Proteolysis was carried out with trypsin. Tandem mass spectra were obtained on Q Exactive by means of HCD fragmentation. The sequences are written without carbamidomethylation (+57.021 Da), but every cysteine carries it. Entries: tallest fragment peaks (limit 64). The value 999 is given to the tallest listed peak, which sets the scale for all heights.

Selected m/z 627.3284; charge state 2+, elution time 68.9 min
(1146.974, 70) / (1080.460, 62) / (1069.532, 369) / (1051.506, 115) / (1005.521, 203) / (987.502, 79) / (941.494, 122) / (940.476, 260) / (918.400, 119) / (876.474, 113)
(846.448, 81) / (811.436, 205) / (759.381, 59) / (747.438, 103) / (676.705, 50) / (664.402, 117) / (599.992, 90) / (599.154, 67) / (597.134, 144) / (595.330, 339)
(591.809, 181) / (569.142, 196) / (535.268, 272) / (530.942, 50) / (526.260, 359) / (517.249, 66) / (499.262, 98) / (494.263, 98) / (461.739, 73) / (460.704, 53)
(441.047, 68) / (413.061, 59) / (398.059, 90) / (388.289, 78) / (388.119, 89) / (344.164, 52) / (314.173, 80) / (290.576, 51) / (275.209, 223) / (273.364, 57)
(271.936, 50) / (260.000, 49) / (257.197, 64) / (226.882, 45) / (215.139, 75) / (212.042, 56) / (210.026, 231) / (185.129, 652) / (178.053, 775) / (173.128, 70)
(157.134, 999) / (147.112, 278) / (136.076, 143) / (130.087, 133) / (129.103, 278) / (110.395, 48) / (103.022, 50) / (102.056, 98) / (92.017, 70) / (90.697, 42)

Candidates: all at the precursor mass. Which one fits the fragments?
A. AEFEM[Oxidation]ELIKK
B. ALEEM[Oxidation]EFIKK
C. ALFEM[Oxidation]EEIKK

B

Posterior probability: 99%
Marked peaks: a2+ at 157.134, b2+ at 185.129, y8+ at 1069.532, y8-H2O++ at 526.260, precursor-CH4SO++ at 595.330, y1-H2O+ at 129.103, y1+ at 147.112, y8++ at 535.268, y7+ at 940.476, y2+ at 275.209, y6+ at 811.436, y8-CH4SO+ at 1005.521, y9++ at 591.809, y1-NH3+ at 130.087, y5+ at 664.402, y8-H2O+ at 1051.506, y6-CH4SO+ at 747.438, immonium E at 102.056, b3+ at 314.173, y3+ at 388.289, y7-H2O++ at 461.739, y2-H2O+ at 257.197